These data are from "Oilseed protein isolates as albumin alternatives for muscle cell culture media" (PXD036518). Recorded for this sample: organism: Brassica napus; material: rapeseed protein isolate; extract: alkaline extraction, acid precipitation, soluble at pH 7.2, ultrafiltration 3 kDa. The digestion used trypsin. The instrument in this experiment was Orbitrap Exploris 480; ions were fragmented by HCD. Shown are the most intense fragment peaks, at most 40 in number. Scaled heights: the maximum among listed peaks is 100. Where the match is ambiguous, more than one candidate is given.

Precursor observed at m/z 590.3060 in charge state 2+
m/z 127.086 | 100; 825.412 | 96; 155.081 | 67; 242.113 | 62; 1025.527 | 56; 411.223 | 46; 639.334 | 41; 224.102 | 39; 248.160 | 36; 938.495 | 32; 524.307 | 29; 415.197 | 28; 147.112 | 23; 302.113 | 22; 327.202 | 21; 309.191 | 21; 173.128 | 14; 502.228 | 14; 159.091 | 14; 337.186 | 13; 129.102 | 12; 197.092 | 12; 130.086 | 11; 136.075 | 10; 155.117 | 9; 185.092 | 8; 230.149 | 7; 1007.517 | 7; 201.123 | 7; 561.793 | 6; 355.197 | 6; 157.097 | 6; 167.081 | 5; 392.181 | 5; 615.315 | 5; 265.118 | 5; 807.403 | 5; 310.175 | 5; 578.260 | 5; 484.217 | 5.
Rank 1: GPSLWDLYTK
How sure: low
Lower-ranked matches: GPSLWDIYTK - low
I/L variants: identical fragment masses.
Labelled peaks for the leading candidate:
y1	147.112
y2	248.160
y3	411.223
y4	524.307
y5	639.334
y6	825.412
y7	938.495
y8	1025.527
y9^2	561.793
b2	155.081
b3	242.113
b4	355.197
y1-H2O	129.102
y1-NH3	130.086
y2-H2O	230.149
y6-H2O	807.403
y8-H2O	1007.517
b3-H2O	224.102
b4-H2O	337.186
a2	127.086
a4	327.202
int. PS-CO	157.097
int. PS-H2O	167.081
int. SL-CO	173.128
int. PS	185.092
int. SL	201.123
int. YT	265.118
int. WD	302.113
int. DLY	392.181
int. LWD	415.197
int. SLWD	502.228
int. WDLY	578.260
Imm-Y	136.075
Imm-W	159.091